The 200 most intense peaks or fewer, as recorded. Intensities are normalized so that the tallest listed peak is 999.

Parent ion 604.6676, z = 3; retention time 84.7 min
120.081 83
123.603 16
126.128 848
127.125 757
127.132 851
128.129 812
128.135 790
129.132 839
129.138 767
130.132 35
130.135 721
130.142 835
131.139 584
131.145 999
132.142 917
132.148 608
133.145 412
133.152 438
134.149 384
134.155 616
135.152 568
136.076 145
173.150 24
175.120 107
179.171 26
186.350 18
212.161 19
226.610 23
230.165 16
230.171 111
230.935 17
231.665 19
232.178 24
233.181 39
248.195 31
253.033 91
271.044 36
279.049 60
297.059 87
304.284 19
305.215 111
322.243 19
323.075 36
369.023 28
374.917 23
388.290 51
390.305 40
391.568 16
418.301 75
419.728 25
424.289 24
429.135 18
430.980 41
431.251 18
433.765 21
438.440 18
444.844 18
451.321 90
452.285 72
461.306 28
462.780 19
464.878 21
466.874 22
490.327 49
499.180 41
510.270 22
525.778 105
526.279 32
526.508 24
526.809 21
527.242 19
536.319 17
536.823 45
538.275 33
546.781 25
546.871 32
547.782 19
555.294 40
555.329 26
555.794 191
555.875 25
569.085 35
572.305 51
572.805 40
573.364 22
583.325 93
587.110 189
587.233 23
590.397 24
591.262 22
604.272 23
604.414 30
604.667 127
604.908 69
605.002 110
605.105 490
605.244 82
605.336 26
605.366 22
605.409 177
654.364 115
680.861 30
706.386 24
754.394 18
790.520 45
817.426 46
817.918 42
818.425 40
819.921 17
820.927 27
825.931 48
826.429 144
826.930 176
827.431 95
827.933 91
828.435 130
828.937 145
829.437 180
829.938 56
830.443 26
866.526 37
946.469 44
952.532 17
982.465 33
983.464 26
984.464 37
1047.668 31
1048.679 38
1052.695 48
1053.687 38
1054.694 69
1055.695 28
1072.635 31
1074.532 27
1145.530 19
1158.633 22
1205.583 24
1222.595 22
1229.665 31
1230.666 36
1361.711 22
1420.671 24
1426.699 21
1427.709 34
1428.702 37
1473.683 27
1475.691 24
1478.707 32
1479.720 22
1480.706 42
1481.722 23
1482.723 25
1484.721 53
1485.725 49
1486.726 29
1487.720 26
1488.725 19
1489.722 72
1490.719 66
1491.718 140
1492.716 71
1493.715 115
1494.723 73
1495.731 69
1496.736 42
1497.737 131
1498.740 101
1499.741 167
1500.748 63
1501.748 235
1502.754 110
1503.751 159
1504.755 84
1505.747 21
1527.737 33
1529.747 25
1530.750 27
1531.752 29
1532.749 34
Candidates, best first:
1. (tmtpro)-FMAYEQMK(tmtpro)R, probability 99%
PTMs: a TMTpro tag on the N-terminus and a TMTpro tag on K8 | Precursor error: +5.0 ppm | Intensity explained: 66% | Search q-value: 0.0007 | Taxon: Mus musculus | Observed mass: 1810.981 Da
Annotated peaks: imm(F) 120.081, reporter ion 126.128, reporter ion 127.125, reporter ion 127.132, reporter ion 128.129, reporter ion 128.135, reporter ion 129.132, reporter ion 129.138, reporter ion 130.132, reporter ion 130.135, reporter ion 130.142, reporter ion 131.139, reporter ion 131.145, reporter ion 132.142, reporter ion 132.148, reporter ion 133.145, reporter ion 133.152, reporter ion 134.149, reporter ion 134.155, reporter ion 135.152, imm(Y) 136.076, y1 175.120, intact tag 305.215, a1 424.289, y4 2+ 433.765, b1 452.285, a2 555.329, b2 583.325, y2-NH3 590.397, p 3+ 604.667, p 3+ M+1 605.002, p 3+ M+2 605.336, b3 654.364, y8 2+ 680.861, b4 817.426, b4 M+1 818.425, y4 866.526, b5 946.469, b6 1074.532, y6 1158.633, b7 1205.583, y7 1229.665, y7 M+1 1230.666

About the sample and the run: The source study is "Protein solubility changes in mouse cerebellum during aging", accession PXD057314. Material from Mus musculus was analysed. The sample: run type: fraction series; material: cerebellum; fraction: 30. Protein digestion was performed with trypsin. For these measurements the instrument was Orbitrap Exploris 480 and fragmentation was done by HCD.